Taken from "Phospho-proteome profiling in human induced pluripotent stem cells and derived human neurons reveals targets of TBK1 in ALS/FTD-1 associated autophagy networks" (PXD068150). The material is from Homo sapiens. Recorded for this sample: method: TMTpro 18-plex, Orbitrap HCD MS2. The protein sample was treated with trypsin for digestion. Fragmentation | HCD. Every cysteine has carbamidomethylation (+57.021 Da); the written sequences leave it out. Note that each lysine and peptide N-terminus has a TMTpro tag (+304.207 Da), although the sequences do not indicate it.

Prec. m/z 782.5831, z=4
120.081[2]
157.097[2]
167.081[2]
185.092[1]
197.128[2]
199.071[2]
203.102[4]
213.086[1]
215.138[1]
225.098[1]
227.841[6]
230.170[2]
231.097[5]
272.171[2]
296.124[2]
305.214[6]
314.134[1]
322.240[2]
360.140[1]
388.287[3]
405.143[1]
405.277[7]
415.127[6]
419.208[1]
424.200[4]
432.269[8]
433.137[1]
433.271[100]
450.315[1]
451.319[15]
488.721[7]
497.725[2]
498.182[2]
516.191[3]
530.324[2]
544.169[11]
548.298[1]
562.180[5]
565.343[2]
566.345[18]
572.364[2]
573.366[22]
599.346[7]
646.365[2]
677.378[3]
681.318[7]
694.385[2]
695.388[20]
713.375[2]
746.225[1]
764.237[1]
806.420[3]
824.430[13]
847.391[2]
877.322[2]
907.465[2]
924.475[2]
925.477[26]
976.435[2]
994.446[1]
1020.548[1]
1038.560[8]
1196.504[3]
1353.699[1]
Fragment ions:
ion	m/z
y2 +PR	272.171
y5 +FVQ	646.365
b2 +NE	548.298
b7^2+	713.375
b6-NH3	976.435
imm(F)	120.081
cleaved tag	305.214
First choice: NESEDNKFS(+79.97)DDS(+79.97)DDDFVQPR
Estimated probability: 40%
Alternative assignments: NES(+79.97)EDNKFS(+79.97)DDSDDDFVQPR (15%); something unlisted (45%)
Precursor neutral mass: 3126.303 Da